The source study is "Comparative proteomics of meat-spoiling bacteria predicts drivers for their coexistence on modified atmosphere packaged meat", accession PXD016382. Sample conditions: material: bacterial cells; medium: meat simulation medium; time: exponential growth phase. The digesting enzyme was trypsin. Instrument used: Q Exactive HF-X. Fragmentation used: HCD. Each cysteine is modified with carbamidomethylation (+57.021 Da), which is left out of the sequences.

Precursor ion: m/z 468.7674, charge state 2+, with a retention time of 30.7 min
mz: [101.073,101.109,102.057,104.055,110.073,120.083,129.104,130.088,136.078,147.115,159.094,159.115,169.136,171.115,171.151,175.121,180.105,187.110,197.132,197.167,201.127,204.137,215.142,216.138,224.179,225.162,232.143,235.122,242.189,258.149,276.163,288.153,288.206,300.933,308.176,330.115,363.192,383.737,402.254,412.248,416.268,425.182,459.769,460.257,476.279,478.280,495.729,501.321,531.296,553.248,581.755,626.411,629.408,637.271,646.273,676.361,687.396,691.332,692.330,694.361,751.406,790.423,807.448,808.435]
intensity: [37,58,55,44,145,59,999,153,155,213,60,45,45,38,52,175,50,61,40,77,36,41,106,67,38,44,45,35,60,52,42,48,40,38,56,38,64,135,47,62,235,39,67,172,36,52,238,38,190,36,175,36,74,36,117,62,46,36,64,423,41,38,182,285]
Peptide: KGFQLSEK
How sure: 0.98
Molecular formula: C42H69N11O13
Mass error: +13.5 ppm
Bond coverage: 6 of 7
Protein: Lipid II isoglutaminyl synthase (glutamine-hydrolyzing) subunit MurT (murT, A0A5F0MXP9)
Taxon: Carnobacterium divergens
Marked peaks:
129.104,y1-18
808.435,y7
147.115,y1
460.257,p-17^2
130.088,y1-17
363.192,y3
120.083,immonium F
101.109,a1
102.057,immonium E
258.149,y2-18
276.163,y2
751.406,y6
790.423,b7
101.073,immonium Q
476.279,y4